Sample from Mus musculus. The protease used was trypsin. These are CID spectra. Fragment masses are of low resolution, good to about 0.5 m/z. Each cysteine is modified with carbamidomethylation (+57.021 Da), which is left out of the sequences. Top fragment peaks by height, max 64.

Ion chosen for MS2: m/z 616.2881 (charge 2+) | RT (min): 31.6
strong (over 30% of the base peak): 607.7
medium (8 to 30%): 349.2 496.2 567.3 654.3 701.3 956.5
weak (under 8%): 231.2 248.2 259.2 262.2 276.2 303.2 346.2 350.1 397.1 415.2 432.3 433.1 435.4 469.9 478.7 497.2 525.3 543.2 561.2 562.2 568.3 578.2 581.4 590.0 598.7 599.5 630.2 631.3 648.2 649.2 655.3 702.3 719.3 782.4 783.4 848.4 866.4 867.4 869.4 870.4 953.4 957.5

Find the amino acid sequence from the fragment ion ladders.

The precursor sits at m/z 616.2881 with charge 2+, so the neutral mass is 1230.562 Da.

y series | from C-terminus | start H2O + H+ (19.018):
y2 262.2: +243.2 = a gap (could be D + K/Q, or E + N, or G + W, or R + S, in either order)
y3 349.2: +87.0 = S
y4 496.2: +147.0 = F
y5 567.3: +71.1 = A
y6 654.3: +87.0 = S
y7 782.4: +128.1 = K/Q
y8 869.4: +87.0 = S
y9 956.5: +87.1 = S
Delta (MH+ - last y): 275.1 = a gap (could be C(+57.02) + D, or F + K/Q, or K/Q + M(+15.99), in either order)

What the steps support is {275.1}SS(K/Q)SAFS{243.2}; they leave the rest open.

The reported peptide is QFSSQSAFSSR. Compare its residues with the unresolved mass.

275.1 = QF (calculated 275.127)
243.2 = SR (calculated 243.133)
Total: 1230.563 Da calculated, 1230.562 Da from the precursor.

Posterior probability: 0.99
Fragment assignments: y2 262.2, b2 276.2, b3-NH3 346.2, y3 349.2, y3 M+1 350.1, b4-NH3 433.1, y9^2+ 478.7, y4 496.2, y4 M+1 497.2, b5-NH3 561.2, b5-NH3 M+1 562.2, y5 567.3, y5 M+1 568.3, precursor-H2O^2+ 607.7, b6-NH3 648.2, b6-NH3 M+1 649.2, y6 654.3, y6 M+1 655.3, b7-NH3 719.3, y7 782.4, y7 M+1 783.4, b8-NH3 866.4, b8-NH3 M+1 867.4, y8 869.4, y8 M+1 870.4, y9 956.5, y9 M+1 957.5